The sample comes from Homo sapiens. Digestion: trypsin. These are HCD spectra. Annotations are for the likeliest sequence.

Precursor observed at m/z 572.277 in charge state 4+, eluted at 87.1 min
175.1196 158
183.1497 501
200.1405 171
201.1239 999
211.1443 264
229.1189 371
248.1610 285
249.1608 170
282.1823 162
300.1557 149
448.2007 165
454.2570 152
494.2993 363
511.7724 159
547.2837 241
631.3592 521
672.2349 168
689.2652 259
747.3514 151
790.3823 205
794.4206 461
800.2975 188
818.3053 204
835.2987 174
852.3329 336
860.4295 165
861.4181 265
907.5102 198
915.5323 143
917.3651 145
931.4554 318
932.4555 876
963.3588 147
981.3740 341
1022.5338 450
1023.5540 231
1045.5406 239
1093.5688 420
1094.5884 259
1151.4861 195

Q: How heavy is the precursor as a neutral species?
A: A neutral mass of 2285.079 Da follows from (m/z − 1.00728) × 4.

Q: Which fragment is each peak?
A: [(201.1239, "a2"), (229.1189, "b2"), (248.1610, "y2"), (300.1557, "internal LAD"), (448.2007, "internal YHF"), (454.2570, "y7++"), (494.2993, "y4"), (511.7724, "y8++"), (547.2837, "y9++"), (631.3592, "y5"), (794.4206, "y6"), (907.5102, "y7"), (1022.5338, "y8"), (1093.5688, "y9")]

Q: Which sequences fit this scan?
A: {"VEQC(+57.02)RDEYLADLYHFVTK": "confident"}

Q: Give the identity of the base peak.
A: m/z 201.1239 = a2; the first 2 residues (VE), charge 1+, minus CO.

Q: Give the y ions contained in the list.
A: y2, y4, y5, y6, y7, y8 and y9.

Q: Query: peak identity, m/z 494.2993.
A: m/z 494.2993 corresponds to y4, i.e. the last 4 residues (FVTK), charge 1+.